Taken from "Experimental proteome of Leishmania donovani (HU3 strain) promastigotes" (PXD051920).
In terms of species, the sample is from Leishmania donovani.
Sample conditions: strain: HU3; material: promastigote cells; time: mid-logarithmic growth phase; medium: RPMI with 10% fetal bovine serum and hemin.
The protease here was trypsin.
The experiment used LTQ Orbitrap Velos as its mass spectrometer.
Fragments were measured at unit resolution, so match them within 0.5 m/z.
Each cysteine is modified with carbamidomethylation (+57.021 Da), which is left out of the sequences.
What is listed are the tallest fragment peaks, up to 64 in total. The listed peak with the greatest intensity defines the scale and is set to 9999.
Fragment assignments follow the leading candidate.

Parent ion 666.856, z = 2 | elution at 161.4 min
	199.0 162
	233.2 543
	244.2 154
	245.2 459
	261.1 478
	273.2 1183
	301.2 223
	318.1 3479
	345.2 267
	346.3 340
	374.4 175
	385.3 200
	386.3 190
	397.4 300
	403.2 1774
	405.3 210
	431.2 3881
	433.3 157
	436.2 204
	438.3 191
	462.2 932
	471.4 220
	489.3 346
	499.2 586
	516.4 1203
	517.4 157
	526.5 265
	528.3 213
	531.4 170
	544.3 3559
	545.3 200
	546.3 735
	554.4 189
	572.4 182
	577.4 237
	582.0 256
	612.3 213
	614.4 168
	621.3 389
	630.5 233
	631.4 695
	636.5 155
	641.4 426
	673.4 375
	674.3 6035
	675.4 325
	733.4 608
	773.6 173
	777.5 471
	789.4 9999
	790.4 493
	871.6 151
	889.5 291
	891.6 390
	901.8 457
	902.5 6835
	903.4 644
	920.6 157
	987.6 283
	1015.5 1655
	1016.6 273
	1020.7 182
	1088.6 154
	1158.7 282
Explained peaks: 789.4: y7, 902.5: y8, 674.3: y6, 431.2: b4, 544.3: b5, 318.1: b3, 403.2: a4, 1015.5: y9, 516.4: a5, 462.2: y4, 631.4: a6, 903.4: y8+i, 790.4: y7+i, 641.4: b6-18, 675.4: y6+i, 1158.7: b11, 1016.6: y9+i, 526.5: b5-18, 577.4: y5, 301.2: b3-17, 405.3: y3, 545.3: b5+i
First choice: GLFIIDPN[+0.9840]GMVR 98%
Observed mass: 1331.697 Da